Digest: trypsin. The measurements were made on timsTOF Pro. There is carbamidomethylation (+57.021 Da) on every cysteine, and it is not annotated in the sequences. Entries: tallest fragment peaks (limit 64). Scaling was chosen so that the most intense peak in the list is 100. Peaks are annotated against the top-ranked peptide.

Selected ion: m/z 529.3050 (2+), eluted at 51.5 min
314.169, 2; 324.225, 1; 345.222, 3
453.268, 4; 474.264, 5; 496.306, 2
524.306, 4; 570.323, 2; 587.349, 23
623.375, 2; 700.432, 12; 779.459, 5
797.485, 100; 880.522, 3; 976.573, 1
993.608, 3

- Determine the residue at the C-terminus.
  Arginine (R).

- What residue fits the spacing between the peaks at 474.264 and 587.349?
  The spacing of 113.085 matches leucine or isoleucine (L/I), whose residue mass is 113.084.

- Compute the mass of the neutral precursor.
  1056.595 Da, found by subtracting 1.00728 from the m/z and multiplying the difference by 2.

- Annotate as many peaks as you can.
  314.169: int LEA
324.225: int PIL
345.222: y3
453.268: int PILE
474.264: y4
524.306: int PILEA
570.323: y5-NH3
587.349: y5
623.375: int PILEAV
700.432: y6
797.485: y7
880.522: y8-CH4SO

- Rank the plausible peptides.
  {"LM[+15.9949]PILEAVR": "confident, 99%"}

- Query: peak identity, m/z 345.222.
  m/z 345.222: y3, the last 3 residues (AVR), charge 1+.